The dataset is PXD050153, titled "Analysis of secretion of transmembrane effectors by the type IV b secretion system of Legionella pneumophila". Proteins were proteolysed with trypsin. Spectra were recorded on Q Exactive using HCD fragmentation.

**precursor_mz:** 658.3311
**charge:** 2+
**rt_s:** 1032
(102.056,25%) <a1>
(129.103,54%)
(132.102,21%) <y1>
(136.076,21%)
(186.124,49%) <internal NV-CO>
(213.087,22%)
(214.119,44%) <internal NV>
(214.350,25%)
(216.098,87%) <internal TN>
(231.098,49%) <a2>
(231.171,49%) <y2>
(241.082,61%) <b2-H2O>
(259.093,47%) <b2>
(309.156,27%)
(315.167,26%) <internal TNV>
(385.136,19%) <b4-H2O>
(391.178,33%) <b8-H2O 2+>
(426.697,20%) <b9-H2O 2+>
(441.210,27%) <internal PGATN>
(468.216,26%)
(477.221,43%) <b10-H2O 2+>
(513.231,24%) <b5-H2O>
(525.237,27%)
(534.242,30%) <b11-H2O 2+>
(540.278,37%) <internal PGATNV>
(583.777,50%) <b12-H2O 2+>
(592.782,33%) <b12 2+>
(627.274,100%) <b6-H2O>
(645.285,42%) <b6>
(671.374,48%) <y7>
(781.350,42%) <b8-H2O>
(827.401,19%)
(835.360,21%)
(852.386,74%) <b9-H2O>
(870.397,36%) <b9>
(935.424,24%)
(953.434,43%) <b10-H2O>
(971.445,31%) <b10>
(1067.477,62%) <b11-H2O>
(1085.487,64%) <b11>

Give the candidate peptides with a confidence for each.
1. EEGSKNPGATNVL, 99%

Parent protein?
Glycerol-3-phosphate acyltransferase (plsY, Q5ZT09), residues 34 to 46.

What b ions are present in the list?
b2, b6, b9, b10, b11 and b12.